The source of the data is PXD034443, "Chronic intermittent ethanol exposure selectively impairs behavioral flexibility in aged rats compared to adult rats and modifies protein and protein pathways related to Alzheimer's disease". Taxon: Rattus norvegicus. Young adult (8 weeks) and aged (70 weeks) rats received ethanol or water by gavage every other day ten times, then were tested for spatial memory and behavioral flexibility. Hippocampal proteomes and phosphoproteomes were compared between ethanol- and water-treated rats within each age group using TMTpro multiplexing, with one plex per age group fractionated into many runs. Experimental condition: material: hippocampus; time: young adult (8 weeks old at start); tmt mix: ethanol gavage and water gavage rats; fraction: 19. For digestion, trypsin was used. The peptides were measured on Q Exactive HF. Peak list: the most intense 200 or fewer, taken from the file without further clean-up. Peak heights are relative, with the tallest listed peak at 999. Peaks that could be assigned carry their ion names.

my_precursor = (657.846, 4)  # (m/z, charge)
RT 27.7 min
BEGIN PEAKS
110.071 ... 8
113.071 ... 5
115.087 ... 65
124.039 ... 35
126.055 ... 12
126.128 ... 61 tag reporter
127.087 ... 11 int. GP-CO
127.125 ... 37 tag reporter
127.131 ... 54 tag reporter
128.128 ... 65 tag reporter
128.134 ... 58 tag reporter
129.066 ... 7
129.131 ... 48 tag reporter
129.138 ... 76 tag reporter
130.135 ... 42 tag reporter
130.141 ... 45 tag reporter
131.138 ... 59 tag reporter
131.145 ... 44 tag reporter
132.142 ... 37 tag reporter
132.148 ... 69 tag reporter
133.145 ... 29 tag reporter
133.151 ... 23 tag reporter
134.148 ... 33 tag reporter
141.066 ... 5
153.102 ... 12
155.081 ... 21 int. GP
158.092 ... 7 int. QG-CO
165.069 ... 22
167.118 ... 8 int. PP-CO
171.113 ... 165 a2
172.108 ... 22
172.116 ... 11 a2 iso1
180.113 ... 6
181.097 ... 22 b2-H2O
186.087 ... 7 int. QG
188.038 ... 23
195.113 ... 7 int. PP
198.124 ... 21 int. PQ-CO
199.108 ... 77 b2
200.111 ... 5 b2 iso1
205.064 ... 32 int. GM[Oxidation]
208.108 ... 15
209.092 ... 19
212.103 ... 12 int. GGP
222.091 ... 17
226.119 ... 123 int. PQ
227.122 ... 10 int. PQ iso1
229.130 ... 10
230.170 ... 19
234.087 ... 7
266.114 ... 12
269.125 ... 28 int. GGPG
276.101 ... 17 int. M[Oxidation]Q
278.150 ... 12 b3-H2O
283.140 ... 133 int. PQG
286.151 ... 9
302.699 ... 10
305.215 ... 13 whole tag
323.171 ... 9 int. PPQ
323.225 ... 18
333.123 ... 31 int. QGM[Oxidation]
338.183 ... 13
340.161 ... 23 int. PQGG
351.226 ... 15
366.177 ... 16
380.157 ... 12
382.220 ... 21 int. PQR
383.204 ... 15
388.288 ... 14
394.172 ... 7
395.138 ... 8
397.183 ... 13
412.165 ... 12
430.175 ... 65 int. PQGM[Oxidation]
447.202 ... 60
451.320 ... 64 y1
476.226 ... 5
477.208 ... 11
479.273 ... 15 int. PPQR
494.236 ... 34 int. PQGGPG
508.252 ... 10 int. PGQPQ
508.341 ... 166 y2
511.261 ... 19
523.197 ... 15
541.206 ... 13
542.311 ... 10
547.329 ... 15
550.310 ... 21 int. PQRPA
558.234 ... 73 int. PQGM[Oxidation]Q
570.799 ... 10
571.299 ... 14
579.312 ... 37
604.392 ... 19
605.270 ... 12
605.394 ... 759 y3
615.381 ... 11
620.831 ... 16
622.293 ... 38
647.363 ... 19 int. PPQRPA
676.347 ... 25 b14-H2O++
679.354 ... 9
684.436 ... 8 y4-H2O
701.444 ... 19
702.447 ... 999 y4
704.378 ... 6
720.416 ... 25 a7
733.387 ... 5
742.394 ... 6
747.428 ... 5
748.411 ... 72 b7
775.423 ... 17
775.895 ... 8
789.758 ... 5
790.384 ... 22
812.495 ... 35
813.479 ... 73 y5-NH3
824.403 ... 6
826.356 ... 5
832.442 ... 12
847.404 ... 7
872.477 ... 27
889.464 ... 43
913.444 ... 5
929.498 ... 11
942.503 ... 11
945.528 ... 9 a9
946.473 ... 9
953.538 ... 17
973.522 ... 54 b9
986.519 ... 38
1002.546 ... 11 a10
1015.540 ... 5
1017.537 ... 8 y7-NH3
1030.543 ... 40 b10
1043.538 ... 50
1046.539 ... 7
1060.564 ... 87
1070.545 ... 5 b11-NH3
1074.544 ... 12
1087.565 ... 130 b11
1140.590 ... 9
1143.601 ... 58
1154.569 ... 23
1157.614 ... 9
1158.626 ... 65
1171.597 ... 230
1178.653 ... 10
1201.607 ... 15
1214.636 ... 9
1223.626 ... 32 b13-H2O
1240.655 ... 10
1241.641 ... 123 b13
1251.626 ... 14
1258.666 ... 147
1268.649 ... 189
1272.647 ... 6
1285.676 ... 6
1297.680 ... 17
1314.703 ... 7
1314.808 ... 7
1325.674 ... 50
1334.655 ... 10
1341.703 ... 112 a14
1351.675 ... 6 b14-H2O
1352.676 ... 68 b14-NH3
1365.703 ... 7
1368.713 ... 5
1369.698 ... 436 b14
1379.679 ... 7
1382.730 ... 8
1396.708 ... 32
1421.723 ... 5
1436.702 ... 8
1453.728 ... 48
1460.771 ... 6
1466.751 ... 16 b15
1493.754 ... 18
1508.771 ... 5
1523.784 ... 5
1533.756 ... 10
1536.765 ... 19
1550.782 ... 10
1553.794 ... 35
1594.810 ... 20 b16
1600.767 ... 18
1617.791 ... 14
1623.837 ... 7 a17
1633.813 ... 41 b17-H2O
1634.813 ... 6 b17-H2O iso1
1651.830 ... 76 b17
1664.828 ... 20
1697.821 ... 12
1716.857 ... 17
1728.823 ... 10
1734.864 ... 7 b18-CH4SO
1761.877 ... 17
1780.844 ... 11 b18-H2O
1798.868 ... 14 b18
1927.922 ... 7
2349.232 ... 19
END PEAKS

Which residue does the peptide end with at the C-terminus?
Lysine, K.

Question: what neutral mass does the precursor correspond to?
2627.355 Da, i.e. (m/z − 1.00728) × 4.

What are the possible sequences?
* TPPQRPAPQGGPGQPQGM[Oxidation]QPPGK[TMTpro] - 0.98

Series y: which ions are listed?
y1, y2, y3 and y4.

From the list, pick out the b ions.
b2, b7, b9, b10, b11, b13, b14, b15, b16, b17 and b18.

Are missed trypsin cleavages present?
Zero.